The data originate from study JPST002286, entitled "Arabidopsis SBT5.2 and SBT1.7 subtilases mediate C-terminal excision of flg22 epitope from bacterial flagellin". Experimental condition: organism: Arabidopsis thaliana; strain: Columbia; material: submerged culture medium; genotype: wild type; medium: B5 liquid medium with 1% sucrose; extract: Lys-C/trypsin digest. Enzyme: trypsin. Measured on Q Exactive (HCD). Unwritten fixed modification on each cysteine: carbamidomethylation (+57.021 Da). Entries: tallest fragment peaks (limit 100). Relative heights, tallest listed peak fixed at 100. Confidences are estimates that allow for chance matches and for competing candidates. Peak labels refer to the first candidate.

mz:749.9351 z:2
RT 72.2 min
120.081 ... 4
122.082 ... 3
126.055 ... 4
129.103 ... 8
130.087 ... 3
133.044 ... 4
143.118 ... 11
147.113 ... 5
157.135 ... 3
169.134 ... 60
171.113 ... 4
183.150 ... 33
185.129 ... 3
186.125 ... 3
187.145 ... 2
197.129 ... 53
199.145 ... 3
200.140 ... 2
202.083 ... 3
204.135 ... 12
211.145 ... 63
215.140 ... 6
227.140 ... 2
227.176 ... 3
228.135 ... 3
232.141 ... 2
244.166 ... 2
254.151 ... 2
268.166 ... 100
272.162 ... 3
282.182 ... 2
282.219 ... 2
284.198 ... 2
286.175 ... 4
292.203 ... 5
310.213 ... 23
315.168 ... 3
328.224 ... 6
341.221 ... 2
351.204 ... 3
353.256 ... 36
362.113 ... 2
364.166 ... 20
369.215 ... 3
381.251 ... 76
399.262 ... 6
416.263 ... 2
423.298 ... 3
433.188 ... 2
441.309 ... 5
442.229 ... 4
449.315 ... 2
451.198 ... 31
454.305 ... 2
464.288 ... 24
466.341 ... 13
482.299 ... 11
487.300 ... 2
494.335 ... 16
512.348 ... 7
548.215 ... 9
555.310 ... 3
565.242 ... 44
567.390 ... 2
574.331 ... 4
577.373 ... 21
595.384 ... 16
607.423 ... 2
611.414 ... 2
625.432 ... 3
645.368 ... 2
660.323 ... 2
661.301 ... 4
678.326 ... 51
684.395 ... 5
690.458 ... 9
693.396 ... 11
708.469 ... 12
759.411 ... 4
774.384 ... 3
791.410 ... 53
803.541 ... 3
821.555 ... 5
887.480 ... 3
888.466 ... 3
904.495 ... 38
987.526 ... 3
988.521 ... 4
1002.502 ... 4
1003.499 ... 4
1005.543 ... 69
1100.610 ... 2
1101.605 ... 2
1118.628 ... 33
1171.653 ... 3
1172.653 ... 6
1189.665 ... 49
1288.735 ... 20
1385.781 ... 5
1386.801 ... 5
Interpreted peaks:
  147.113 y1
  204.135 y2
  364.166 y3
  451.198 y4
  565.242 y5
  678.326 y6
  791.410 y7
  904.495 y8
  1005.543 y9
  1118.628 y10
  1189.665 y11
  1288.735 y12
  1385.781 y13
  693.396 y13 2+
  211.145 b2
  310.213 b3
  381.251 b4
  494.335 b5
  595.384 b6
  708.469 b7
  821.555 b8
  129.103 y1-H2O
  130.087 y1-NH3
  186.125 y2-H2O
  433.188 y4-H2O
  548.215 y5-NH3
  661.301 y6-NH3
  774.384 y7-NH3
  987.526 y9-H2O
  988.521 y9-NH3
  1100.610 y10-H2O
  1101.605 y10-NH3
  1171.653 y11-H2O
  684.395 y13-H2O 2+
  292.203 b3-H2O
  577.373 b6-H2O
  690.458 b7-H2O
  803.541 b8-H2O
  183.150 a2
  282.219 a3
  353.256 a4
  466.341 a5
  567.390 a6
  143.118 int. VA-CO
  157.135 int. AL-CO
  169.134 int. PV-CO
  171.113 int. VA
  185.129 int. AL
  187.145 int. LT-CO
  197.129 int. PV
  200.140 int. LN-CO
  202.083 int. NS
  215.140 int. LT
  227.176 int. LL
  228.135 int. LN
  268.166 int. PVA
  284.198 int. VAL
  286.175 int. ALT
  315.168 int. LNS
  328.224 int. LTL
  341.221 int. LLN
  362.113 int. NSC
  399.262 int. ALTL
  441.309 int. LTLL
  454.305 int. LLLN
  482.299 int. PVALT
  133.044 immonium C(cam)
Plausible peptides:
  IPVALTLLLNSCGK (secure)
Modifications: only the fixed ones
Theoretical neutral mass: 1497.8589 Da
Error: -2.2 ppm
Neutral mass: 1497.856 Da